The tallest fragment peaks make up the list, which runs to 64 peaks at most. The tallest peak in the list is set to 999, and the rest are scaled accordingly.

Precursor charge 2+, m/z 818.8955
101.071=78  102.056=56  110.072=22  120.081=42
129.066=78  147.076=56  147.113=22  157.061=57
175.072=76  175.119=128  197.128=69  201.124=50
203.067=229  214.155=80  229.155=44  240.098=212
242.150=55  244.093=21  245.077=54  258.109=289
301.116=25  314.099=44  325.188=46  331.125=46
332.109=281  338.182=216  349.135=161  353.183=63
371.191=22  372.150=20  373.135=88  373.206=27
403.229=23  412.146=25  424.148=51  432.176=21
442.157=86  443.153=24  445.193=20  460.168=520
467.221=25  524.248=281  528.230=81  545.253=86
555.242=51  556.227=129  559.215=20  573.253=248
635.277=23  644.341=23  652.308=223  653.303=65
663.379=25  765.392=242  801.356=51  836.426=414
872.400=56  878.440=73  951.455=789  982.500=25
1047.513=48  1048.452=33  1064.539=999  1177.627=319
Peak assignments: 175.12 [y_1]; 338.18 [y_2]; 467.22 [y_3]; 524.25 [y_4]; 652.31 [y_5]; 765.39 [y_6]; 836.43 [y_7]; 951.46 [y_8]; 1064.54 [y_9]; 1177.63 [y_10]; 203.07 [b_2]; 332.11 [b_3]; 460.17 [b_4]; 573.25 [b_5]; 872.40 [b_8]; 635.28 [y_5-NH3]; 1047.51 [y_9-NH3]; 644.34 [y_11-H2O++]; 314.10 [b_3-H2O]; 442.16 [b_4-H2O]; 555.24 [b_5-H2O]; 556.23 [b_5-NH3]; 175.07 [a_2]; 432.18 [a_4]; 545.25 [a_5]; 214.16 [internal QI-CO]; 240.10 [internal EQ-H2O]; 242.15 [internal QI]; 245.08 [internal DE]; 258.11 [internal EQ]; 353.18 [internal EQI-H2O]; 371.19 [internal EQI]; 373.14 [internal DEQ]; 101.07 [immonium Q]; 102.06 [immonium E]
Possible sequences:
  SDEQIIDALQGEYR (prob. 99%)
PTMs: none
Formula: C69H109N19O27
Calculated monoisotopic mass: 1635.7740 Da
Bond coverage: 12 of 13
Precursor neutral mass: 1635.776 Da
Order taken from the database: S1-D2

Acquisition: The protein sample was treated with trypsin for digestion. The mass spectrometer used was Q Exactive HF, with HCD as the fragmentation method.